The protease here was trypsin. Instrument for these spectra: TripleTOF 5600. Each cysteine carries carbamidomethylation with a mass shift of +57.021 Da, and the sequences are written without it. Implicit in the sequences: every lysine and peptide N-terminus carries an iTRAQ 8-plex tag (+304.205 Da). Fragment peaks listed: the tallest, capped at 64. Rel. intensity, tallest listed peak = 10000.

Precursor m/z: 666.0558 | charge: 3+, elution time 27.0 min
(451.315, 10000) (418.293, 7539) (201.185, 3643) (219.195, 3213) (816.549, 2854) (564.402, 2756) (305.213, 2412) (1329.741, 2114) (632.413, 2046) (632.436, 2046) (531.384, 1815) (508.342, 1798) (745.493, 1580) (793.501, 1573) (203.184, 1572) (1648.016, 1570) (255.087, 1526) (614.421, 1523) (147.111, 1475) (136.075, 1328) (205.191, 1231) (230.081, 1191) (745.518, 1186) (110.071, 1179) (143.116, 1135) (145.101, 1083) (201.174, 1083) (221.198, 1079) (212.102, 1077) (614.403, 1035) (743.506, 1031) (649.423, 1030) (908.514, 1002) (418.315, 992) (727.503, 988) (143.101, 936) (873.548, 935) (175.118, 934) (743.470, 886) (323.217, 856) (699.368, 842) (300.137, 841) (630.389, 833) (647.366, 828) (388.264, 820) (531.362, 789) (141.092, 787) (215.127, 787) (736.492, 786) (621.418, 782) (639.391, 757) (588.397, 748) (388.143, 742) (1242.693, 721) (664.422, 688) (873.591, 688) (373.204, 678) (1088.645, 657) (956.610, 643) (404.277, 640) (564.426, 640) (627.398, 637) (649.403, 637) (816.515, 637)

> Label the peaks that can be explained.
- 451.315: y1
- 418.293: b1
- 816.549: b5
- 564.402: y2
- 305.213: intact tag
- 632.436: b3
- 531.384: b2
- 793.501: y5
- 614.421: b3-H2O
- 745.518: b4
- 727.503: b4-H2O
- 736.492: y4
- 388.143: internal GTND
- 1242.693: b10-H2O
- 1088.645: b8
- 956.610: b7-H2O

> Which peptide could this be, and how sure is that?
IITLAGTNDGATLK 0.99

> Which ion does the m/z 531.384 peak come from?
m/z 531.384 represents b2, namely the first 2 residues (II), charge 1+.